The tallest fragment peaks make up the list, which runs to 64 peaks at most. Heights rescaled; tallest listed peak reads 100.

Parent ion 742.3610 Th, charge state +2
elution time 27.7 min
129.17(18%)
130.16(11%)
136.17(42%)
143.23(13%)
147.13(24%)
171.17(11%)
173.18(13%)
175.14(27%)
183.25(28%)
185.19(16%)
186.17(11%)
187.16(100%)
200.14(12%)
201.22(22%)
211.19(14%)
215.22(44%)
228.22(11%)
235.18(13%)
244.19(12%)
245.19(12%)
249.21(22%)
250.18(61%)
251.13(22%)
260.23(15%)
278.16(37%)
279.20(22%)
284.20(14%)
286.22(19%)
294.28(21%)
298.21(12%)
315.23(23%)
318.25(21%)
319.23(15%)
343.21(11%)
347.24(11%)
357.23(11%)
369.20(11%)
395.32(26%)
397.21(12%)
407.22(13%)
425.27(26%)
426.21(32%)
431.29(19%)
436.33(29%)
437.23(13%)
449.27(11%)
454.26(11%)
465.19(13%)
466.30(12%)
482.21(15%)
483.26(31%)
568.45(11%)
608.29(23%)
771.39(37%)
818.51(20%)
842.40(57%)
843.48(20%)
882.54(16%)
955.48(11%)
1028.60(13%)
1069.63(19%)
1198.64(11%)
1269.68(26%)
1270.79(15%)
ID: TIAENIAYGDNFR [99%]
Modified residues: none
Theoretical neutral mass: 1482.7103 Da
Mass error: -1.9 ppm
Cleavages seen: 9 of 12
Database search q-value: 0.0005
Precursor neutral mass: 1482.707 Da
Order not shown by the fragments: T1-I2, G9-D10, N11-F12
Peak identities:
129.17(18%) [?]
130.16(11%) [?]
136.17(42%) [Y immonium]
143.23(13%) [?]
147.13(24%) [?]
171.17(11%) [?]
173.18(13%) [?]
175.14(27%) [y1]
183.25(28%) [?]
185.19(16%) [?]
186.17(11%) [?]
187.16(100%) [a2]
200.14(12%) [?]
201.22(22%) [?]
211.19(14%) [?]
215.22(44%) [b2]
228.22(11%) [?]
235.18(13%) [?]
244.19(12%) [?]
245.19(12%) [?]
249.21(22%) [?]
250.18(61%) [?]
251.13(22%) [?]
260.23(15%) [?]
278.16(37%) [?]
279.20(22%) [?]
284.20(14%) [?]
286.22(19%) [b3]
294.28(21%) [?]
298.21(12%) [?]
315.23(23%) [?]
318.25(21%) [?]
319.23(15%) [?]
343.21(11%) [?]
347.24(11%) [?]
357.23(11%) [?]
369.20(11%) [?]
395.32(26%) [?]
397.21(12%) [b4-H2O]
407.22(13%) [?]
425.27(26%) [?]
426.21(32%) [?]
431.29(19%) [?]
436.33(29%) [y3]
437.23(13%) [?]
449.27(11%) [?]
454.26(11%) [?]
465.19(13%) [?]
466.30(12%) [?]
482.21(15%) [?]
483.26(31%) [?]
568.45(11%) [?]
608.29(23%) [y5]
771.39(37%) [y6]
818.51(20%) [?]
842.40(57%) [y7]
843.48(20%) [y7 iso1]
882.54(16%) [?]
955.48(11%) [y8]
1028.60(13%) [?]
1069.63(19%) [y9]
1198.64(11%) [y10]
1269.68(26%) [y11]
1270.79(15%) [y11 iso1]

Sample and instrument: The sample was sourced from Apis mellifera. The sample: material: hemocytes; extract: cell-surface tryptic shaving peptides. Protein digestion was performed with trypsin. Acquisition: HCD on Orbitrap Exploris 240. Fragment tolerance: 0.5 m/z.